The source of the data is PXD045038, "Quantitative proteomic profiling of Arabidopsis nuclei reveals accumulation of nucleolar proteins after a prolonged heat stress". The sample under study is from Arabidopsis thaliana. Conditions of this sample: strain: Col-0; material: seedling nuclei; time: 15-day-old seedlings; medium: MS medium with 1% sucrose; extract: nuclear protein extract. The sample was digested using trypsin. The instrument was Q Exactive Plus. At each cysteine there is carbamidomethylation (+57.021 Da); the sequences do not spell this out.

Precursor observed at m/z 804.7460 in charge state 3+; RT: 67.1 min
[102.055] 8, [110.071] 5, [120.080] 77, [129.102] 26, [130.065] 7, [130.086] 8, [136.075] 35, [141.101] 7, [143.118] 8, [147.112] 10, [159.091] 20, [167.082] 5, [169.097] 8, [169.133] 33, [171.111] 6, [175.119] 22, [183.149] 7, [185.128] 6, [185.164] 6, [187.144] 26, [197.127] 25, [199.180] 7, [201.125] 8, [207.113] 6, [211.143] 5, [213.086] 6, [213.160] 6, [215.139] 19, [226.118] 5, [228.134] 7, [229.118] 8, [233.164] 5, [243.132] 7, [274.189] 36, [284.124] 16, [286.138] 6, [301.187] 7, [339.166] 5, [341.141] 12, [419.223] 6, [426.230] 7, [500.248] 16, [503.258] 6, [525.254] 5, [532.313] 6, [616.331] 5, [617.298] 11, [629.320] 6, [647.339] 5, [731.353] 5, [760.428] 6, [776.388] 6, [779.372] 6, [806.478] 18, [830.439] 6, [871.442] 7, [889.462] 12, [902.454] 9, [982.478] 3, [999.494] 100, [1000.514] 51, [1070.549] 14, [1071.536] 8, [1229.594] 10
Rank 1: TLFGIDIEPADGLAPVWNNDVR
Estimated probability: 99%
Elemental formula: C109H166N28O34
Monoisotopic mass: 2411.2121 Da
Error: +1.7 ppm
Observed mass: 2411.216 Da
Order taken from the database: T1-L2, F3-G4, P9-G12, V16-W17, N19-D20
Assigned peaks:
immonium E	102.055
immonium F	120.080
int PA-CO	141.101
int GI-CO	143.118
immonium W	159.091
int PA	169.097
int GI	171.111
y1+	175.119
int LA	185.128
a2+	187.144
b2-H2O+	197.127
int ID-CO	201.125
b2+	215.139
int ID	229.118
int IE	243.132
y2+	274.189
int PAD	284.124
int GID	286.138
b4+	419.223
y8++	500.248
y4+	503.258
b5+	532.313
y5+	617.298
b6-H2O+	629.320
b6+	647.339
b7+	760.428
b8-H2O+	871.442
b8+	889.462
y7+	902.454
y8-NH3+	982.478
y8+	999.494
y9+	1070.549
b12+	1229.594